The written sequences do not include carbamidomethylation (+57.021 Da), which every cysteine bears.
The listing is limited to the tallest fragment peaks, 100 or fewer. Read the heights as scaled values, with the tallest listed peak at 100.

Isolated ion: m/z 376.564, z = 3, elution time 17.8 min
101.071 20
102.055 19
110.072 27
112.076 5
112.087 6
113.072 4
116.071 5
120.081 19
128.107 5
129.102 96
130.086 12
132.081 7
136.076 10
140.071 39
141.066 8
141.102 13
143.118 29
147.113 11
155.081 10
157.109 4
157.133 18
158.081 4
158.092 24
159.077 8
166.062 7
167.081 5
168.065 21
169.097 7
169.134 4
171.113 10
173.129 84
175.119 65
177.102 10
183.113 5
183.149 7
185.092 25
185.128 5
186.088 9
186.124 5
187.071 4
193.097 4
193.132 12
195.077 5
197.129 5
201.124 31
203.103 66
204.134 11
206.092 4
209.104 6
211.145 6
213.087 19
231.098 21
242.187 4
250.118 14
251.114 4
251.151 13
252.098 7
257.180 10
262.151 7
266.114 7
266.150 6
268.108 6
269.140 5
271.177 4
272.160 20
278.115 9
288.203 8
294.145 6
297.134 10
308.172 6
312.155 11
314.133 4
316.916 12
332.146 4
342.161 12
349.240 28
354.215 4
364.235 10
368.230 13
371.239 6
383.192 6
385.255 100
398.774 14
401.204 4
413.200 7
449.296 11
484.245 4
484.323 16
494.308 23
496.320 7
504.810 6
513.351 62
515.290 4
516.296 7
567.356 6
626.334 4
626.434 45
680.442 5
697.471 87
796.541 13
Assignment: TETVAIKPLR
ID confidence: 99%
Bond coverage: 8 of 9
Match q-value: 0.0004
Order taken from the database: T1-E2
Peak identities: y(3) (385.255) | y(6) (697.471) | internal TV-28 (173.129) | a(2) (203.103) | y(1) (175.119) | y(4) (513.351) | y(5) (626.434) | internal TV (201.124) | internal VA-28 (143.118) | y(6)^2+ (349.240) | y(1)-17 (158.092) | b(2) (231.098) | internal TVA (272.160) | imm(E) (102.055) | b(2)-18 (213.087) | internal AI-28 (157.133) | y(7)^2+ (398.774) | y(3)-17 (368.230) | y(7) (796.541) | y(3)^2+ (193.132) | y(8)^2+ (449.296) | y(4)^2+ (257.180) | internal VA (171.113) | y(2) (288.203) | y(4)-17 (496.320) | internal PL-28 (183.149) | b(4)-18 (413.200) | imm(R-17) (112.087) | y(9)-18^2+ (504.810) | internal PL (211.145) | y(6)-17 (680.442) | internal AI (185.128) | internal TV-18 (183.113) | b(3)-18 (314.133) | internal IK (242.187) | b(5)-18 (484.245) | y(1)-18 (157.109) | b(3) (332.146) | internal ETVA (401.204) | y(2)-17 (271.177)

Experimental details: Sampled organism(s): Methylomonas sp. The sample: strain: DH-1; material: cells; medium: nitrate mineral salts medium with 20% methane. The protease used was trypsin. Run on Q Exactive Plus, fragmented with HCD.